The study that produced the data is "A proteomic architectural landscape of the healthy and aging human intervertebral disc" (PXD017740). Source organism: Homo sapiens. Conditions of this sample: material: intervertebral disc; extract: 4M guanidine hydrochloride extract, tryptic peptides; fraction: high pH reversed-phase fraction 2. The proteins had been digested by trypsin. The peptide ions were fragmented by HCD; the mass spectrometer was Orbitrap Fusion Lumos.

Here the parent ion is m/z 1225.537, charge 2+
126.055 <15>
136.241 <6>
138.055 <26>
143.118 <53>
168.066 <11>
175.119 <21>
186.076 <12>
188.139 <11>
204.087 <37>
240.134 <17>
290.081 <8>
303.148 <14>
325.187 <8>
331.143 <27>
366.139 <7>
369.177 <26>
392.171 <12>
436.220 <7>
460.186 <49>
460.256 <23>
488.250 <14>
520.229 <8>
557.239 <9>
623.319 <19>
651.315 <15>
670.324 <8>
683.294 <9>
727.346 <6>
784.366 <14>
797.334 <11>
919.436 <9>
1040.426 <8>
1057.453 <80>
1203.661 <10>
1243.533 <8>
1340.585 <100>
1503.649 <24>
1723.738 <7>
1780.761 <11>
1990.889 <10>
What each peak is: 175.119: y1 +R, 392.171: y3 +GC[Carbamidomethyl], 520.229: y4 +Q, 683.294: y5 +Y, 797.334: y6 +N, 1057.453: y8 +PY, 1243.533: y9 +W, 1340.585: y10 +P, 1503.649: y11 +Y, 1723.738: y13 +GY, 1780.761: y14 +G, 1990.889: y16 +PL, 331.143: b2 +[Carbamidomethyl]-IC[Carbamidomethyl], 460.186: b3 +E, 557.239: b4 +P, 670.324: b5 +L, 727.346: b6 +G, 784.366: b7 +G, 1040.426: y8-NH3, 143.118: a1, 303.148: a2, 290.081: internal-C[Carbamidomethyl]E, 325.187: internal-PLGG, 488.250: internal-PLGGY, 651.315: internal-PLGGYY
Peptide call: [Carbamidomethyl]-IC[Carbamidomethyl]EPLGGYYPWPYNYQGC[Carbamidomethyl]R, probability 0.90
Mods: carbamidomethylation on the N-terminus, carbamidomethylation on C2 and carbamidomethylation on C18
Molecular formula: C112H152N28O31S2
Share of listed intensity explained: 69%
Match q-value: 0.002
Species: Homo sapiens
Precursor neutral mass: 2449.059 Da